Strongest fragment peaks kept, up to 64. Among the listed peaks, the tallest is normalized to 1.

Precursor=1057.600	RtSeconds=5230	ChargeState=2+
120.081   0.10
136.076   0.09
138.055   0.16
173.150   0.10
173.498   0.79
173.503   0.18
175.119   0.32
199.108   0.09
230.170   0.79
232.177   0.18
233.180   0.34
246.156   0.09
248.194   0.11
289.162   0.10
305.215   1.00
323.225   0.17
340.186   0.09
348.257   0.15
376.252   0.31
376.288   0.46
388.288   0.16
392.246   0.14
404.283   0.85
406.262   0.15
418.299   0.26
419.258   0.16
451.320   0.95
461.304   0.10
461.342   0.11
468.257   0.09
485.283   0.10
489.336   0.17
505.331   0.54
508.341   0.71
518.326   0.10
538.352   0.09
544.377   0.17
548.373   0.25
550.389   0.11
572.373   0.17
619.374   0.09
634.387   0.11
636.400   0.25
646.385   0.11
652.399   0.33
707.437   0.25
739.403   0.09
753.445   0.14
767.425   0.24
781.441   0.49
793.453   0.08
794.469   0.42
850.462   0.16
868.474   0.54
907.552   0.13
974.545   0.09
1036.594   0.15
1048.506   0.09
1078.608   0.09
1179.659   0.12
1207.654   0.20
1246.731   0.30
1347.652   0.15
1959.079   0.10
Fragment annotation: 451.320 -> y1, 508.341 -> y2, 636.400 -> y3, 707.437 -> y4, 794.469 -> y5, 907.552 -> y6, 1036.594 -> y7, 1246.731 -> y9, 404.283 -> b1, 505.331 -> b2, 652.399 -> b3, 781.441 -> b4, 868.474 -> b5, 1078.608 -> b7, 1207.654 -> b8, 619.374 -> y3-NH3, 634.387 -> b3-H2O, 850.462 -> b5-H2O, 376.288 -> a1, 753.445 -> a4, 1179.659 -> a8, 340.186 -> internal-PLE, 120.081 -> imm. F, 305.215 -> cleaved tag
Sequence: (+304.21)-VTFESPLELSAQGK(+304.21) - 0.99
Mods: a TMTpro tag on the N-terminus and a TMTpro tag on K14; Elemental formula: C83[13C]14H158N18[15N]4O29; Share of listed intensity explained: 54%; Bonds covered: 12 of 13; Measured neutral mass: 2113.185 Da; Order taken from the database: P6-L7

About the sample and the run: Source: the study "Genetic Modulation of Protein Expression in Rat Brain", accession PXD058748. The sample is from Rattus norvegicus. Sample details: material: whole brain. Cleaved with trypsin. Spectra from Orbitrap Fusion, fragmentation method HCD.